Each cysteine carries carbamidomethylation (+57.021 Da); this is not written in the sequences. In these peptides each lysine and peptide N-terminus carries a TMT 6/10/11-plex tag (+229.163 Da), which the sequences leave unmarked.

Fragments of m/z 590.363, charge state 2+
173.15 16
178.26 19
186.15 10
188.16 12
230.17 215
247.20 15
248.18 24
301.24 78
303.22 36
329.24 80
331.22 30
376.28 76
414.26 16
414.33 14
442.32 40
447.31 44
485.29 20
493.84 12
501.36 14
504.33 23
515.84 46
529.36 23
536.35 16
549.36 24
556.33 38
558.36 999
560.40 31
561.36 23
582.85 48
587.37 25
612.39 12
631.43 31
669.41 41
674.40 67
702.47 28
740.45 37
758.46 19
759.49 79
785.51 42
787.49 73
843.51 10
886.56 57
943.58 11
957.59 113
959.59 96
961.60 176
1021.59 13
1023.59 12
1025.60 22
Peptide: TM[Oxidation]AALAK
Conf.: 0.90
Elemental formula: C46[13C]8H96N10[15N]2O14S
Share of listed intensity explained: 56%
Backbone bonds with an ion: 6 of 6
Source protein: cAMP-dependent protein kinase type I-alpha regulatory subunit (Prkar1a, G3H853)
Residues: 124-130
Organism: Cricetulus griseus
Peak assignments: 376.28 = y1 | 447.31 = y2 | 560.40 = y3 | 631.43 = y4 | 702.47 = y5 | 331.22 = b1 | 785.51 = y6-CH4SO | 414.26 = b2-CH4SO | 485.29 = b3-CH4SO | 556.33 = b4-CH4SO | 669.41 = b5-CH4SO | 740.45 = b6-CH4SO | 303.22 = a1 | 558.36 = prec-CH4SO++ | 230.17 = tag ion

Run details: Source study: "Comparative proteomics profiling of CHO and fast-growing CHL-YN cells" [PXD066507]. Organism of origin: Cricetulus griseus. Conditions of this sample: tmt channels: CHO-K1-IgG cells, CHL-YN-IgG cells, lung tissue (triplicates); fraction: 24. Proteolysis was carried out with trypsin. Which instrument and fragmentation? Orbitrap Fusion Lumos and HCD.